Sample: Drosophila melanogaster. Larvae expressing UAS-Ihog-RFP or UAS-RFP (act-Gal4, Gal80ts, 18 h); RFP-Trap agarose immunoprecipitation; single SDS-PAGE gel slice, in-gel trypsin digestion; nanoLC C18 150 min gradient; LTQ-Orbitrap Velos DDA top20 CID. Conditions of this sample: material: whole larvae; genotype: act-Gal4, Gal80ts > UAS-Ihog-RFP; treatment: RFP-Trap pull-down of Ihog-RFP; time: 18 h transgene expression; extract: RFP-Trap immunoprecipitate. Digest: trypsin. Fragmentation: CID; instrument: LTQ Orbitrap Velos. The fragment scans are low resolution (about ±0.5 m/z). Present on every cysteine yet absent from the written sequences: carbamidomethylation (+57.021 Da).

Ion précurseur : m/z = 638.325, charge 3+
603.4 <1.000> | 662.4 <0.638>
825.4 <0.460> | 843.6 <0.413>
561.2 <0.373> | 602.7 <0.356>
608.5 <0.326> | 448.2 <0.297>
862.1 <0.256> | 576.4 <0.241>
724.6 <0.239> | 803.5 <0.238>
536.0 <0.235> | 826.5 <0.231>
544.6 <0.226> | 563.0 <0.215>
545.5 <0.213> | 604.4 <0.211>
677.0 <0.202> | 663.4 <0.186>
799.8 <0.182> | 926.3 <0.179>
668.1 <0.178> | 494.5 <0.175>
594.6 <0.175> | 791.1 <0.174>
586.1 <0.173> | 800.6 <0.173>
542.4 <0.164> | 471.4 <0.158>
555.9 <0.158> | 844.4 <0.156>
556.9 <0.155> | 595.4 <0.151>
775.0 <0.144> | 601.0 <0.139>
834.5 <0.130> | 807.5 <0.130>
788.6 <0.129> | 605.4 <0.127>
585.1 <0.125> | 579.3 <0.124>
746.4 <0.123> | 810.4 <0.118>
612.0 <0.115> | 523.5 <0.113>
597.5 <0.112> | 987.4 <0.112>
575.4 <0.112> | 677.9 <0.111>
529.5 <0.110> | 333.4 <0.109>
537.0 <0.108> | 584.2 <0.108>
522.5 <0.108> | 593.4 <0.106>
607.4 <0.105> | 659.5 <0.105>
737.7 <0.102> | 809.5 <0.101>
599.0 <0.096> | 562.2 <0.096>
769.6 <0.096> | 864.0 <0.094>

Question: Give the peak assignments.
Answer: y4 448.2 | y5 +I 561.2 | y7 +YT 825.4 | y13^2 775.0 | y14^2 +H 843.6 | b8 987.4 | b8^2 494.5 | b11^2 +TYT 677.0 | b13^2 +ID 791.1 | y6 or y11^2 662.4 | b14^2 or y14-H2O^2 834.5 | y5 iso1 562.2 | y7 iso1 826.5

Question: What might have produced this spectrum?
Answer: LNHKPFSYTYTIDSAR
Confidence: confident

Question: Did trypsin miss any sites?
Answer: None were missed.

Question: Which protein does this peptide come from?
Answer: Larval serum protein 1 alpha chain (Lsp1alpha, P11995), residues 592 to 607.

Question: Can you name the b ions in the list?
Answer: b8, b11 and b13.